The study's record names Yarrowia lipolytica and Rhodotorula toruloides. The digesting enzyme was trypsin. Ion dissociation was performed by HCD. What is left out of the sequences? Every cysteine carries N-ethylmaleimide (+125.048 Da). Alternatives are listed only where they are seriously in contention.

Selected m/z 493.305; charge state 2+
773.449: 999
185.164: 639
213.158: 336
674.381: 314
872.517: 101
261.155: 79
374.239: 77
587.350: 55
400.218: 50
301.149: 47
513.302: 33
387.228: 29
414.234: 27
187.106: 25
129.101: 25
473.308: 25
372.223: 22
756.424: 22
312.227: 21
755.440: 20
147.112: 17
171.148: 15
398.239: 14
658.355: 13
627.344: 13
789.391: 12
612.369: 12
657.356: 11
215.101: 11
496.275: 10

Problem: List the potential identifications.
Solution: LVVSNVLNK - 0.99

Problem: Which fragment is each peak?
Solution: 129.101 y1-18, 147.112 y1, 185.164 a2, 187.106 int(VS), 213.158 b2, 261.155 y2, 301.149 int(VSN), 312.227 b3, 374.239 y3, 387.228 y7^2, 400.218 int(VVSN), 414.234 int(SNVL), 473.308 y4, 496.275 b5-17, 513.302 b5, 587.350 y5, 612.369 b6, 657.356 y6-17, 674.381 y6, 755.440 y7-18, 756.424 y7-17, 773.449 y7, 872.517 y8

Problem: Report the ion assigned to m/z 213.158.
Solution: Peak m/z 213.158 -> b2: the first 2 residues (LV), charge 1+.